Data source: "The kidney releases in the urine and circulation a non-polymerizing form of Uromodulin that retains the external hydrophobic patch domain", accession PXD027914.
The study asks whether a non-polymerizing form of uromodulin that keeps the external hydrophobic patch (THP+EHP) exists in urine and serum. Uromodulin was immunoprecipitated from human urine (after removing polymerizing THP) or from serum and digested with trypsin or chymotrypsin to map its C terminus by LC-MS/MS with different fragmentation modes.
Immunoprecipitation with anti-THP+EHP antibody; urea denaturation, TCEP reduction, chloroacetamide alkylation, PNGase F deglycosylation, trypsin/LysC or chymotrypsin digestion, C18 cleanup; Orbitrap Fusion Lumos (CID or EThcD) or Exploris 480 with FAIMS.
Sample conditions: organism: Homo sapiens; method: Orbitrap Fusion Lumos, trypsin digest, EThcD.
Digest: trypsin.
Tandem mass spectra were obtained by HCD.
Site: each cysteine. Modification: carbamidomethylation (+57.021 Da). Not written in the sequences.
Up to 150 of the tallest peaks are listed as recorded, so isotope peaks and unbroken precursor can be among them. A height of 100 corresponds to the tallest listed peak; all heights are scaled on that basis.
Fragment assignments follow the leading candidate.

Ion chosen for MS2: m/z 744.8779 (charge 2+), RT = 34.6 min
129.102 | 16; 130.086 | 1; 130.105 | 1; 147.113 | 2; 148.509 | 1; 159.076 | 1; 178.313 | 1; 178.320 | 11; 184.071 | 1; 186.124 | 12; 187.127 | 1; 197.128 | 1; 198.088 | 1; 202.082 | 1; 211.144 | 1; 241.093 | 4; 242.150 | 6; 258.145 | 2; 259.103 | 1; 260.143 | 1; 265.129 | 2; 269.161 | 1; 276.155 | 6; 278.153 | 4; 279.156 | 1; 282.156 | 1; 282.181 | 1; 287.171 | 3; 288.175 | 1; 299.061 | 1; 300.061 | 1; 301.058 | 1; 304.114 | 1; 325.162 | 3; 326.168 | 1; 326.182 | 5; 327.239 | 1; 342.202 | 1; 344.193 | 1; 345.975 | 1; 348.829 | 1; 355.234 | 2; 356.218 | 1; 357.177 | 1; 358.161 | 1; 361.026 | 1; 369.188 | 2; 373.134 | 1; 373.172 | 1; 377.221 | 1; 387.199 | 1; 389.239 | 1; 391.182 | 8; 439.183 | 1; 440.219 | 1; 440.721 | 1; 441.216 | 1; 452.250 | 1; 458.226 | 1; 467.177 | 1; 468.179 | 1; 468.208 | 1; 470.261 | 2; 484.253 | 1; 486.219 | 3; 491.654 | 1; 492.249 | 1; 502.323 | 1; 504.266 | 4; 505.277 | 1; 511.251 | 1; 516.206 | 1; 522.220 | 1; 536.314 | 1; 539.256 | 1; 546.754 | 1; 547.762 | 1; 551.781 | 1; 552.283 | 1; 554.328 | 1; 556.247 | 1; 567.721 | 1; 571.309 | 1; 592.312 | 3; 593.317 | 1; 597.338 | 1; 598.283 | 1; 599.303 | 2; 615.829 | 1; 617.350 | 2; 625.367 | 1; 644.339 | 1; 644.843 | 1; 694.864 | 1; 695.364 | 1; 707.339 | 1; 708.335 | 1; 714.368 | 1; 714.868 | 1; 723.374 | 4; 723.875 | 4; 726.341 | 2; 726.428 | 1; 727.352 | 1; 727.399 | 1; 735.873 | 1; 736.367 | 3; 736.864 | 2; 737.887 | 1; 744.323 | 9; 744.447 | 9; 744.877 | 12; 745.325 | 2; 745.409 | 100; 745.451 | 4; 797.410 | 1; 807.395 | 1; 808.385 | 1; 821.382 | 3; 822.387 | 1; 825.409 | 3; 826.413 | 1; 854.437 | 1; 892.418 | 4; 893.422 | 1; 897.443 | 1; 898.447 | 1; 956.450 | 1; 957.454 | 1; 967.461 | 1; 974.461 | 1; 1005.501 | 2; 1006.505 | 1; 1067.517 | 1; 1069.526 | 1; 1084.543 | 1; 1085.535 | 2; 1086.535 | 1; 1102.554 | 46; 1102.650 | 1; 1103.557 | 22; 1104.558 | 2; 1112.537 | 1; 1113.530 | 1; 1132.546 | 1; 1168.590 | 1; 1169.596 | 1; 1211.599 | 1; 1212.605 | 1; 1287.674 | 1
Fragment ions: 129.102 = y1-H2O, 130.086 = y1-NH3, 130.105 = y1-H2O iso1, 147.113 = y1, 159.076 = internal TG, 184.071 = b2-H2O, 186.124 = internal GK, 187.127 = internal GK iso1, 202.082 = b2, 211.144 = internal PL, 241.093 = b3-H2O, 259.103 = b3, 260.143 = y2-H2O, 269.161 = internal TGK-H2O, 278.153 = y2, 279.156 = y2 iso1, 282.181 = internal PLA, 287.171 = internal TGK, 288.175 = internal TGK iso1, 369.188 = b4-H2O, 377.221 = y3, 387.199 = b4, 440.219 = b9-H2O 2+, 440.721 = b9-H2O 2+ iso1, 484.253 = b5, 505.277 = y4, 511.251 = internal PLAND, 547.762 = b11-H2O 2+, 551.781 = y10 2+, 552.283 = y10 2+ iso1, 592.312 = y5, 593.317 = y5 iso1, 597.338 = b6, 598.283 = internal PLANDS, 615.829 = y11 2+, 644.339 = y12 2+, 644.843 = y12 2+ iso1, 694.864 = y13 2+, 695.364 = y13 2+ iso1, 707.339 = y6, 735.873 = parent-H2O 2+, 736.367 = parent-NH3 2+, 736.864 = parent-NH3 2+ iso1, 744.877 = parent 2+, 821.382 = y7, 822.387 = y7 iso1, 892.418 = y8, 893.422 = y8 iso1, 897.443 = b9, 898.447 = b9 iso1, 1005.501 = y9, 1006.505 = y9 iso1, 1084.543 = y10-H2O, 1085.535 = y10-NH3, 1086.535 = y10-NH3 iso1, 1102.554 = y10, 1103.557 = y10 iso1, 1104.558 = y10 iso2, 1112.537 = b11, 1211.599 = b12, 1212.605 = b12 iso1, 1287.674 = y12
Suggested sequence: (carb)-GTGKPLANDSQVMK [fairly high]
Modified residues: carbamylation on the N-terminus
Chemical formula: C61H105N19O22S
Theoretical neutral mass: 1487.7402 Da
Explained intensity: 43%